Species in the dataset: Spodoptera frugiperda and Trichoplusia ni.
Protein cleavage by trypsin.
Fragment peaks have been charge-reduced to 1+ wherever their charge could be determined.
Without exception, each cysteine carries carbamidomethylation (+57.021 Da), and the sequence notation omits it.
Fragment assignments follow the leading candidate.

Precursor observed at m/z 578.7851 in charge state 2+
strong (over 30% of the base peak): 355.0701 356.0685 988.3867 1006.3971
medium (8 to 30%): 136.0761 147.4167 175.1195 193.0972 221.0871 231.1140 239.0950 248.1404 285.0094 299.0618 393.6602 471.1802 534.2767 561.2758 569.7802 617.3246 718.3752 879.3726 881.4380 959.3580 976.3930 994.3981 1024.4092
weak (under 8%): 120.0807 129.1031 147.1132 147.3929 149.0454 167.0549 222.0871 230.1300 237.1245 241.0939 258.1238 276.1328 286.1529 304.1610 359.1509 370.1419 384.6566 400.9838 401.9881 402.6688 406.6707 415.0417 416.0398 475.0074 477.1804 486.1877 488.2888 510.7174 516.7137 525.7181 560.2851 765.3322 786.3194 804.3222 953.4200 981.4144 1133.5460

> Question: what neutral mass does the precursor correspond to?
The expression (m/z − 1.00728) × 2 evaluates to 1155.556 Da.

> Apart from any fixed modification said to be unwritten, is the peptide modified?
No, there is none to report.

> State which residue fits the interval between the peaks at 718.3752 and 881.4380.
The separation is 163.0628, consistent with tyrosine (Y) at residue mass 163.0633.

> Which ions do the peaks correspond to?
- imm F, 120.0807
- y1-H2O, 129.1031
- imm Y, 136.0761
- y1, 147.1132
- a2, 248.1404
- b2-H2O, 258.1238
- b2, 276.1328
- y4, 488.2888
- prec-H2O 2+, 569.7802
- y5, 617.3246
- y6, 718.3752
- b6-H2O, 765.3322
- b7-H2O, 879.3726
- y7, 881.4380

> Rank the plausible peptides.
1. QFYTENNLK, firm

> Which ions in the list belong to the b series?
b2.

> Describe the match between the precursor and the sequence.
The m/z should be 578.7853 in theory, so the error is -0.3 ppm.

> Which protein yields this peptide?
Zinc finger protein 268-like isoform X2 (LOC113505527, A0A7E5WV93, Trichoplusia ni), residues 698 to 706.

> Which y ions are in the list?
y1, y4, y5, y6 and y7.